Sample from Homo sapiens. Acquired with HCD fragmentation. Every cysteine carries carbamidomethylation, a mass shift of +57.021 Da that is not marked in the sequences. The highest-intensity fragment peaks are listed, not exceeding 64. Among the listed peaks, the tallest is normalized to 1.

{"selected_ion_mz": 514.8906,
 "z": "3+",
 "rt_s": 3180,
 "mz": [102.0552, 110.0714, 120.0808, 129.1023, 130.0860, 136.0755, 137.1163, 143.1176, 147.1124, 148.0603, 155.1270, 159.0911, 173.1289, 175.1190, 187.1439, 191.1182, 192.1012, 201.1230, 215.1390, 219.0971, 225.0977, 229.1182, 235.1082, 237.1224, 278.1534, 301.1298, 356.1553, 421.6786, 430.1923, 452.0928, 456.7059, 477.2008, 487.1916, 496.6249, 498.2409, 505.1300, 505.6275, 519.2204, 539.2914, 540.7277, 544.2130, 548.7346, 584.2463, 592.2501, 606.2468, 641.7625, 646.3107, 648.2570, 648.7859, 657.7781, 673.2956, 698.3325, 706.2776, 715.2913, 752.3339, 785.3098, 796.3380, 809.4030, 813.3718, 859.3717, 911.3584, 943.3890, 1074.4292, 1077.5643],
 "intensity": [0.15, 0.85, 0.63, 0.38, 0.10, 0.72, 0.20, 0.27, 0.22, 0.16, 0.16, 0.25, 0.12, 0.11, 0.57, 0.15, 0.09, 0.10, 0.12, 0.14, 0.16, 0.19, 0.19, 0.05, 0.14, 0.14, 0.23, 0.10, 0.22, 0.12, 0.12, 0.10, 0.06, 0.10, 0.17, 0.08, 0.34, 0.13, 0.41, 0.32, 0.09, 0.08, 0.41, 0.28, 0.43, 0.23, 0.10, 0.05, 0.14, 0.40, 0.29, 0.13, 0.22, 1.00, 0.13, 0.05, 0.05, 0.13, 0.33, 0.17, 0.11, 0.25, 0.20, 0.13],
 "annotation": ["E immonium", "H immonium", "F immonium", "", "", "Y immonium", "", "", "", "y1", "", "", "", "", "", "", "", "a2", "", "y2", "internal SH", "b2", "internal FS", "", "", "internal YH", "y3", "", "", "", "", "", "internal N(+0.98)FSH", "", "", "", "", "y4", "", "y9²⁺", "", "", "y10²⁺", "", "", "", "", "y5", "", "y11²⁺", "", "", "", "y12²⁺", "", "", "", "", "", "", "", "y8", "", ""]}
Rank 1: LN(+0.98)FSHGTHEYHAE
Posterior probability: 99%
Chemical formula: C68H91N19O23; Calculated monoisotopic mass: 1541.6535 Da; Precursor mass error: -2.3 ppm; Explained intensity: 44%; Bond coverage: 10 of 12; Protein match: Pyruvate kinase PKM (PKM, P14618); Position in protein: 74-86